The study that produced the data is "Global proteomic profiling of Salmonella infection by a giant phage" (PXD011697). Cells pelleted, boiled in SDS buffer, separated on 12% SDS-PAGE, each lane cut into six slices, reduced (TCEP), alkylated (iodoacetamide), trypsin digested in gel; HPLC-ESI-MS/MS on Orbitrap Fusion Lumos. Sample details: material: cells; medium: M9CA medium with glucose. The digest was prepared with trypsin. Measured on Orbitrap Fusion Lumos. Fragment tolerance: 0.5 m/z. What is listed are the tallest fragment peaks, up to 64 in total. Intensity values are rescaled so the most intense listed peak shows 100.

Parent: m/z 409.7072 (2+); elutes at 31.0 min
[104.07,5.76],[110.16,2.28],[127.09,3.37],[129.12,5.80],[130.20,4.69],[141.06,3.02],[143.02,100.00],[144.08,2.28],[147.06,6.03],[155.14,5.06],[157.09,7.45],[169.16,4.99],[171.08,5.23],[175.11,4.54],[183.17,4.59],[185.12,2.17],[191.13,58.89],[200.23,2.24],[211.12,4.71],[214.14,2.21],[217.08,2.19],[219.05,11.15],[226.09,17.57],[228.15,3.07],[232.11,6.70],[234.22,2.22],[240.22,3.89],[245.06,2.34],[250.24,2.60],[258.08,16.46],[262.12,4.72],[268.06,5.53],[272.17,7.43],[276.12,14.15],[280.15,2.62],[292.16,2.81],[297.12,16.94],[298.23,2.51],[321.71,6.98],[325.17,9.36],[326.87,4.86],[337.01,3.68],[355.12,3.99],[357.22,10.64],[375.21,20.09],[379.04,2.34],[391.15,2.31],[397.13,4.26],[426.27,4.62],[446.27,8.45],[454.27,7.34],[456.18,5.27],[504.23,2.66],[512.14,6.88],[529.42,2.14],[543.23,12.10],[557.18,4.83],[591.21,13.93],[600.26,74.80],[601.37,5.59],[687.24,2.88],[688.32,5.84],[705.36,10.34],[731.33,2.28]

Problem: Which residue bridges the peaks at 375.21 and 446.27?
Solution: The match is alanine (A): gap 71.06, residue mass 71.04.

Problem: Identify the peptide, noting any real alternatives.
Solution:
* SMGPAVEK, probability 0.99

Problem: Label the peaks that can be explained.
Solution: 147.06 is y1 | 375.21 is y3 | 446.27 is y4 | 600.26 is y6 | 731.33 is y7 | 219.05 is b2 | 129.12 is y1-H2O | 355.12 is b4-H2O | 191.13 is a2 | 258.08 is b3-H2O or y2-H2O | 276.12 is b3 or y2 | 357.22 is y3-H2O or y7-H2O²⁺ | 543.23 is b6 or y5 | 104.07 is imm. M | 601.37 is y6 13C

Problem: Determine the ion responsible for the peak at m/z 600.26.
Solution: You are looking at y6 at m/z 600.26, which corresponds to the last 6 residues (GPAVEK), charge 1+.

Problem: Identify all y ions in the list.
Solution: y1, y3, y4, y6 and y7.

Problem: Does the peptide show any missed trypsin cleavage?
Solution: No missed cleavages.